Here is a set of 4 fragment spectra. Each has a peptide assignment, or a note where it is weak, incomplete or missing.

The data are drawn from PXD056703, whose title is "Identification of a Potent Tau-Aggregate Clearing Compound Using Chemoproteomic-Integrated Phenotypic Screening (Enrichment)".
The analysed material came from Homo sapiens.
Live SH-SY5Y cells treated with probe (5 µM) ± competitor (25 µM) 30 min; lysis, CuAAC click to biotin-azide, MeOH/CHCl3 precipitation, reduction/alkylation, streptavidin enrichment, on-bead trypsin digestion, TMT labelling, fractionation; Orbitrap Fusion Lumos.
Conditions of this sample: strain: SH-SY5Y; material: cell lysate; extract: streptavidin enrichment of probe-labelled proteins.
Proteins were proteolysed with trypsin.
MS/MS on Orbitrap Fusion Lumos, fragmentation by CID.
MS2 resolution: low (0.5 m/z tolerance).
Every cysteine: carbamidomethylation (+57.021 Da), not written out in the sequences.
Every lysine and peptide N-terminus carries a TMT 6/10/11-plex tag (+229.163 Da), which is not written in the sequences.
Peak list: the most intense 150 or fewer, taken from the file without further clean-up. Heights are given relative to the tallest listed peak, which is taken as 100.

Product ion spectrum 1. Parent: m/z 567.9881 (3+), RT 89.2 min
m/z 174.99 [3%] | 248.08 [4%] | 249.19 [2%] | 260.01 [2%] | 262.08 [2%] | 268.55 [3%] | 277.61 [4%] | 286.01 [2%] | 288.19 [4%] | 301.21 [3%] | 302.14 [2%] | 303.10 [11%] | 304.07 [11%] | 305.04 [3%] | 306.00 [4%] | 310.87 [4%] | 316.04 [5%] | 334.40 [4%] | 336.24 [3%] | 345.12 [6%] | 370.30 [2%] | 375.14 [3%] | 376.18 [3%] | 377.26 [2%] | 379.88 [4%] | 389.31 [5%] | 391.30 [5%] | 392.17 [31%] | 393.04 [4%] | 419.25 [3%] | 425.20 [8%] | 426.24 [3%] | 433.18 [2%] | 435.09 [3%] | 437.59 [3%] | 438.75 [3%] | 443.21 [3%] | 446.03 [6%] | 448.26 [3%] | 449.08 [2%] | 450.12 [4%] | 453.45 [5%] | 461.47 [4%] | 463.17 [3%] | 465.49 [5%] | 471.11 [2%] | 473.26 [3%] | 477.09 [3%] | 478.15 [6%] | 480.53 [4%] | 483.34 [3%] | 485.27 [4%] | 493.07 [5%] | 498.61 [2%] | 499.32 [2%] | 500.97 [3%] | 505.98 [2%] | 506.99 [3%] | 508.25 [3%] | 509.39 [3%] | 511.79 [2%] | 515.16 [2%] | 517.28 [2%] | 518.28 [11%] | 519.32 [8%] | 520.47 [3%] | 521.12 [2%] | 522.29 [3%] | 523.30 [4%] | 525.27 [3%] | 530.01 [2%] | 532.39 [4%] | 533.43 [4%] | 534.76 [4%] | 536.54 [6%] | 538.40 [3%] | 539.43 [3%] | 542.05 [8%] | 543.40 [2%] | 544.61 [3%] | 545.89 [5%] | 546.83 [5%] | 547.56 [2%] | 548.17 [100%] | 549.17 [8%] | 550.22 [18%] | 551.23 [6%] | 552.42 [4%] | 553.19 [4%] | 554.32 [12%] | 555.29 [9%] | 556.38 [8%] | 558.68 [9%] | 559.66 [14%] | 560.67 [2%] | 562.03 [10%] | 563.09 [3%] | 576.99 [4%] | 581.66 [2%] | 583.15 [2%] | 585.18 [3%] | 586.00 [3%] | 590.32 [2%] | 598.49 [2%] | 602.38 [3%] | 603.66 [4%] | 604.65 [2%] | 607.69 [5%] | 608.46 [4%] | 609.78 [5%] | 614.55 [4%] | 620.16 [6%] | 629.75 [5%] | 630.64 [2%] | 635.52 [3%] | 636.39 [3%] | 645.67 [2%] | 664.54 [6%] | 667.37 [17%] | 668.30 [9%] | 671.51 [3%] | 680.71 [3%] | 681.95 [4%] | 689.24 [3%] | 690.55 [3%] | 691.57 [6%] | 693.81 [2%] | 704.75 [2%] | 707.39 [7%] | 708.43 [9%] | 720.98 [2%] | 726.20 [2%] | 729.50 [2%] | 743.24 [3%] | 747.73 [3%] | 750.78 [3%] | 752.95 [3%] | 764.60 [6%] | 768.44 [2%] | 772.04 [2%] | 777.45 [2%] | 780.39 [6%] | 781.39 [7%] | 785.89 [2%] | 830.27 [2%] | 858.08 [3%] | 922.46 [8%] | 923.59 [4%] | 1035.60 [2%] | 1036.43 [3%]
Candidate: AFATSSQLIEHIR [0.99]
Cleavages seen: 9 of 12
Taxon: Homo sapiens
Matched peaks:
* 288.19 = y2
* 301.21 = b1
* 425.20 = y3
* 426.24 = y3 M+1
* 448.26 = b2
* 518.28 = b8++
* 542.05 = y9++
* 554.32 = y4
* 562.03 = p-H2O+++
* 667.37 = y5
* 668.30 = y5 M+1
* 707.39 = b5
* 922.46 = b7
* 923.59 = b7 M+1

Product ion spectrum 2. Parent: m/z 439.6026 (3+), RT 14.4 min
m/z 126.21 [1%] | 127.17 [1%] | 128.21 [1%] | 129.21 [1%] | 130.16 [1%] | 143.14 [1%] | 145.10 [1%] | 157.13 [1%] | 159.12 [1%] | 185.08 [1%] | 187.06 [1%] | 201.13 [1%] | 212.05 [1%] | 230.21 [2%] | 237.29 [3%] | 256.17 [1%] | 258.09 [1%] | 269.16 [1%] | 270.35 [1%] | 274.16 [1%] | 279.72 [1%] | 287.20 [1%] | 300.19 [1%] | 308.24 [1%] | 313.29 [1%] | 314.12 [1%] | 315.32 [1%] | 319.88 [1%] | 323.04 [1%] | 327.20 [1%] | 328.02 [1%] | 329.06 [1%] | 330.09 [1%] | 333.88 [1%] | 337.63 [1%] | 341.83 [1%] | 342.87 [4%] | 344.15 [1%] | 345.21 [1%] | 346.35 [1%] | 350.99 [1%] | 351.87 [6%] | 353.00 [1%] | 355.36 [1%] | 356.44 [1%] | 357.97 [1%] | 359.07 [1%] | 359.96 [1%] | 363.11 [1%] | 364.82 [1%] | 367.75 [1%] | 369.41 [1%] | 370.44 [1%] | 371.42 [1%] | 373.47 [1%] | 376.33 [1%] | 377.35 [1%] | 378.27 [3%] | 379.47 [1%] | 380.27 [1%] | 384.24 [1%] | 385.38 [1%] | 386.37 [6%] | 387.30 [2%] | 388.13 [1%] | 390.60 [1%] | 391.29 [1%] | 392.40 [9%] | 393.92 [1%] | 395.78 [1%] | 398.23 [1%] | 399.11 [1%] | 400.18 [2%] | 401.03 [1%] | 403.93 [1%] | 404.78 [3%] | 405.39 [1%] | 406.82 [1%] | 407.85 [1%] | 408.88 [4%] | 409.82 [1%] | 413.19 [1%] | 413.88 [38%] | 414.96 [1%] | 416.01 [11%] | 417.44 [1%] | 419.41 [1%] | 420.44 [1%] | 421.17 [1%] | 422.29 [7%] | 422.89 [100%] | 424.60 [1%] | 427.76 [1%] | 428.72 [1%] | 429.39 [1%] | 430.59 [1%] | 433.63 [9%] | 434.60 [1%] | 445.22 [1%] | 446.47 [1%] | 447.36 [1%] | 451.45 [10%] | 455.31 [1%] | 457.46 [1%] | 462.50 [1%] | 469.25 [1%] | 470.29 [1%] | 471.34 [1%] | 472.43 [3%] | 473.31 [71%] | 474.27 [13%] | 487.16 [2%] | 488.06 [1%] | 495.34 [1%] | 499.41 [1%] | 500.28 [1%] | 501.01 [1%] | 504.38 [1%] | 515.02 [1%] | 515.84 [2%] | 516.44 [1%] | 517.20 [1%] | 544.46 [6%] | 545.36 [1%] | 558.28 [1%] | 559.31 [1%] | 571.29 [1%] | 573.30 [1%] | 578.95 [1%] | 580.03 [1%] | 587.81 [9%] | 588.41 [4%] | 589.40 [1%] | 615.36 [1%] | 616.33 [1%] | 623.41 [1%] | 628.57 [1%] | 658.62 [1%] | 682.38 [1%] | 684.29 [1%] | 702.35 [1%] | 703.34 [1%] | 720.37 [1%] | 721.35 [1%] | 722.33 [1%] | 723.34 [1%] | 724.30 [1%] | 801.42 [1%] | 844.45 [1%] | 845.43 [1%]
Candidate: GDAAVALNK [0.25]; or another sequence or form [0.75]
Matched peaks:
* 378.27 = y5-H2O++
* 413.88 = b7++ or y6-H2O++
* 422.89 = y6++
* 433.63 = p-H2O+++
* 472.43 = y2-H2O
* 473.31 = b3
* 474.27 = b3 M+1
* 515.84 = y8++
* 544.46 = b4
* 545.36 = b4 M+1

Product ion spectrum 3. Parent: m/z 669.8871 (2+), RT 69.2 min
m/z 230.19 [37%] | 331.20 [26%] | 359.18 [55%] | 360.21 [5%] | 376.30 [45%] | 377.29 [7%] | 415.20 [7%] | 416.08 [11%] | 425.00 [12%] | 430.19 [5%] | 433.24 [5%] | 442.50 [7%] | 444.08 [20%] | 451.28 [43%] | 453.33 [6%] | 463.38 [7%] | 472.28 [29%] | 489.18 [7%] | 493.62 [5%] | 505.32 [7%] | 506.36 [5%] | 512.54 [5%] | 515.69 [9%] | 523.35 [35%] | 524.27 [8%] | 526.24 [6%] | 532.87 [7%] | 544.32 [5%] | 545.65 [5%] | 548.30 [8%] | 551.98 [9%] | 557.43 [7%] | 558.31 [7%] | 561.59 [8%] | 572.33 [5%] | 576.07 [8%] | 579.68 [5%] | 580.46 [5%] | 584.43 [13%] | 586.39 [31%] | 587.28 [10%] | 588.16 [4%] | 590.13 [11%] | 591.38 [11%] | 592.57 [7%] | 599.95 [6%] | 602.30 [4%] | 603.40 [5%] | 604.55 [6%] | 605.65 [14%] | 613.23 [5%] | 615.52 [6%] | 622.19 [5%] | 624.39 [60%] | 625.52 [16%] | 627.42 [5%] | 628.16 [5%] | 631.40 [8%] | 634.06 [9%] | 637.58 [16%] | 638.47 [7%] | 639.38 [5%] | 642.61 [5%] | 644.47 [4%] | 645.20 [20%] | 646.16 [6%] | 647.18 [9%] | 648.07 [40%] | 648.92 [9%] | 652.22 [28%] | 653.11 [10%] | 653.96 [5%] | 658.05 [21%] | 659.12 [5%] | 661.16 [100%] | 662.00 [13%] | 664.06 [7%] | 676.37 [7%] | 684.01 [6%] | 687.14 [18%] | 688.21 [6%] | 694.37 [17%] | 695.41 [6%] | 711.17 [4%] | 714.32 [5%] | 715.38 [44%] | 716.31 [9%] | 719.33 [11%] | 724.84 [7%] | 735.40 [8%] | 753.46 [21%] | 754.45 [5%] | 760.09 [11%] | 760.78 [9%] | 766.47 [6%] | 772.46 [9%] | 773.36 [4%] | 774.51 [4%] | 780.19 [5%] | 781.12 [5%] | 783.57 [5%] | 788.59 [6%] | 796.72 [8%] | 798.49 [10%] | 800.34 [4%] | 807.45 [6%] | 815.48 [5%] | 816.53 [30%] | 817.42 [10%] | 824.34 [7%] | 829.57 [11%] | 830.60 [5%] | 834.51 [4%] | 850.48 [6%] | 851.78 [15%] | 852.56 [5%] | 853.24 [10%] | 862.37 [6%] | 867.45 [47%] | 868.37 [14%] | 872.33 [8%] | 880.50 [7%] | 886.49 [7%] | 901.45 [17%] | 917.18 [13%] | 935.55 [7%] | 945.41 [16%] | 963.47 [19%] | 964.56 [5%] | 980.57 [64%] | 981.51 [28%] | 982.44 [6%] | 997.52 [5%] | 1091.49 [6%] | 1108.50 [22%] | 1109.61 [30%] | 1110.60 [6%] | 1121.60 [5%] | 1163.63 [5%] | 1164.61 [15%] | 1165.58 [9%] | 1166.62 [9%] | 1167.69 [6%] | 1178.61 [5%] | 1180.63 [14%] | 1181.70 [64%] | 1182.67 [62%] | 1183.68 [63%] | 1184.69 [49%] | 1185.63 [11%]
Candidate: ELNETFK [0.99]
Cleavages seen: 6 of 6
Taxon: Homo sapiens
Matched peaks:
* 331.20 = a1
* 359.18 = b1
* 360.21 = b1 M+1
* 376.30 = y1
* 472.28 = b2
* 505.32 = y2-H2O
* 523.35 = y2
* 524.27 = y2 M+1
* 558.31 = a3
* 586.39 = b3
* 587.28 = b3 M+1
* 624.39 = y3
* 625.52 = y3 M+1
* 661.16 = p-H2O++
* 715.38 = b4
* 716.31 = b4 M+1
* 735.40 = y4-H2O
* 753.46 = y4
* 754.45 = y4 M+1
* 798.49 = b5-H2O
* 816.53 = b5
* 817.42 = b5 M+1
* 850.48 = y5-NH3
* 867.45 = y5
* 868.37 = y5 M+1
* 945.41 = b6-H2O
* 963.47 = b6
* 964.56 = b6 M+1
* 980.57 = y6
* 981.51 = y6 M+1

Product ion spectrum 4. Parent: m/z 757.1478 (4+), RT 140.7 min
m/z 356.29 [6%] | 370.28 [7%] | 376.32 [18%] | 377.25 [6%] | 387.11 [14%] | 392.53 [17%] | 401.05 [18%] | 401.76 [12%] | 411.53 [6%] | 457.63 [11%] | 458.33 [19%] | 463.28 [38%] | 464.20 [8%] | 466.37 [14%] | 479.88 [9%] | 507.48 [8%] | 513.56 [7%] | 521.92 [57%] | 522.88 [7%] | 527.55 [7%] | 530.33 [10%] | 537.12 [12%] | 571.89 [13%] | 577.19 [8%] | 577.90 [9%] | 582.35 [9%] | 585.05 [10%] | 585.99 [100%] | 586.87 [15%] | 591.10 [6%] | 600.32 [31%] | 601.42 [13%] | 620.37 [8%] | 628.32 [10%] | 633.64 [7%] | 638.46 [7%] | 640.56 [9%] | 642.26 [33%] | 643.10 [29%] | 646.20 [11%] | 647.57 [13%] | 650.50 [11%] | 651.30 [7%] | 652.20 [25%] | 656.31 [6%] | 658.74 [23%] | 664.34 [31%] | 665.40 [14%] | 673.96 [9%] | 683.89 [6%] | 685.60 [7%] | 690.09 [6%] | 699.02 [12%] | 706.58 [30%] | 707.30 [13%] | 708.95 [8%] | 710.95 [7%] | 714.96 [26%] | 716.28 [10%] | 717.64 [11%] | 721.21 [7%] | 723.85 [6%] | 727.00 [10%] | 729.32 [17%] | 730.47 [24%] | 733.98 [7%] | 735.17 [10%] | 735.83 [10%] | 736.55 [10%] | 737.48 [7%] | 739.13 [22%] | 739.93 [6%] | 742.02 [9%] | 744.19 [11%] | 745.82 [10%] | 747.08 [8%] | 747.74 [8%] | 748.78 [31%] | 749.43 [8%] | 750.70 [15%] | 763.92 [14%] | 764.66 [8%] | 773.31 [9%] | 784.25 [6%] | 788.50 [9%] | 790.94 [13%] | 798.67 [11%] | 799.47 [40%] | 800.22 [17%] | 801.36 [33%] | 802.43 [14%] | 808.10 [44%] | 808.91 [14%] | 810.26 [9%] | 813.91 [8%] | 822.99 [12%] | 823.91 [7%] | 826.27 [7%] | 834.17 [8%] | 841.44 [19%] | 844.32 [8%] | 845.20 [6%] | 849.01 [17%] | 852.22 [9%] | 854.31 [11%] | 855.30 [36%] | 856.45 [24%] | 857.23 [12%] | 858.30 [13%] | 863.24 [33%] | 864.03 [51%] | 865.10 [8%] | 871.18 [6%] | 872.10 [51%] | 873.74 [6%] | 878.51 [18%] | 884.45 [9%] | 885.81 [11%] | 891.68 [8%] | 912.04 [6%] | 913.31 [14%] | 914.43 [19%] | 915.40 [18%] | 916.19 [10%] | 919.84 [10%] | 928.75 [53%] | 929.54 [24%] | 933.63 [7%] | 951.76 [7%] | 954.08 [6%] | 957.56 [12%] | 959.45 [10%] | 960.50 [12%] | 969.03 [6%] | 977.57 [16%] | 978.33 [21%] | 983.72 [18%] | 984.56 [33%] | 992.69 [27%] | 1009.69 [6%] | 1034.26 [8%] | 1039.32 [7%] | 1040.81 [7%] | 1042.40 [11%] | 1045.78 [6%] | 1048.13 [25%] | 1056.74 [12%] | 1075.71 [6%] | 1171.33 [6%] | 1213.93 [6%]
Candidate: EFASHLQQLQDALNELTEEHSK [0.99]
Cleavages seen: 17 of 21
Taxon: Homo sapiens
Matched peaks:
* 376.32 = y1
* 377.25 = y1 M+1
* 463.28 = y2
* 464.20 = y2 M+1
* 521.92 = b7++
* 577.19 = b3
* 585.99 = b8++
* 600.32 = y3
* 601.42 = y3 M+1
* 642.26 = b9++
* 664.34 = b4
* 665.40 = b4 M+1
* 706.58 = b10++
* 729.32 = y4
* 750.70 = y11++
* 763.92 = b11++
* 799.47 = b12++
* 801.36 = b5
* 802.43 = b5 M+1
* 808.10 = y12++
* 855.30 = b20+++
* 858.30 = y5
* 872.10 = y13++
* 914.43 = b6
* 928.75 = y14++
* 959.45 = y6
* 977.57 = b15++
* 992.69 = y15++
* 1034.26 = b16++
* 1042.40 = b7
* 1056.74 = y16++